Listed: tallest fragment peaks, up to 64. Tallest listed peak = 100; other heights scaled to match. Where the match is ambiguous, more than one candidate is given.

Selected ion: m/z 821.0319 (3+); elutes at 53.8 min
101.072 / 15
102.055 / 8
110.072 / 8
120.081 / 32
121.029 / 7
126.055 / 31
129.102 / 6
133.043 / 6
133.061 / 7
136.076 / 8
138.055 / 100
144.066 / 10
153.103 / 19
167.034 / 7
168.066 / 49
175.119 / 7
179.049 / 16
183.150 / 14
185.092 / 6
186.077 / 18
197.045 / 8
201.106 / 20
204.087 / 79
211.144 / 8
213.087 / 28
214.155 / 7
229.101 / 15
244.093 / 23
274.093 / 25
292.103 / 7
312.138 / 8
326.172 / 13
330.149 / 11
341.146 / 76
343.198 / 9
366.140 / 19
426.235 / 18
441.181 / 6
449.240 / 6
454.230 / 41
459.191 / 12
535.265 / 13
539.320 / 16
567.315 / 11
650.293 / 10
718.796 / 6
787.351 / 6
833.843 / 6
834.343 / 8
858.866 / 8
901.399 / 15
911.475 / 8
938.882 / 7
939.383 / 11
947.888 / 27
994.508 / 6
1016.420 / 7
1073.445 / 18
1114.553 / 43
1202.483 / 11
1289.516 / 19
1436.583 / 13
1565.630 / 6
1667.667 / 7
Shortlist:
* LPDQLPMTEFSEGDNHDRTVC[Carbamidomethyl] (prob. 99%)
PTMs: carbamidomethylation on C21; Explained intensity: 45%; Cleavages seen: 16 of 20; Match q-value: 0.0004; Protein: Clusterin (CLU, Q29482); Species: Equus caballus; Specificity: one end was not made by the enzyme; Order not fixed by the main ion series: L1-P2, P6-M7, R18-V20
Peak assignments:
101.072 immonium Q
102.055 immonium E
110.072 immonium H
120.081 immonium F
133.043 immonium C(cam)
179.049 y1+
183.150 a2+
211.144 b2+
312.138 PMT-H2O internal
326.172 b3+
330.149 PMT internal
341.146 PDQ internal
426.235 a4+
454.230 b4+
459.191 PMTE internal
535.265 y4+
539.320 a5+
567.315 b5+
650.293 y5+
718.796 y12++
787.351 y6+
833.843 y14++
834.343 y14++ iso1
901.399 y7+
938.882 y16-H2O++
939.383 y16-NH3++
947.888 y16++
1016.420 y8+
1073.445 y9+
1202.483 y10+
1289.516 y11+
1436.583 y12+
1565.630 y13+

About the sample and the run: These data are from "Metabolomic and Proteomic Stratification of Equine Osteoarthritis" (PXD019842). The sample was taken from Equus caballus. Recorded for this sample: material: synovial fluid; extract: ProteoMiner depleted. The proteins underwent trypsin digestion. Source instrument: Q Exactive.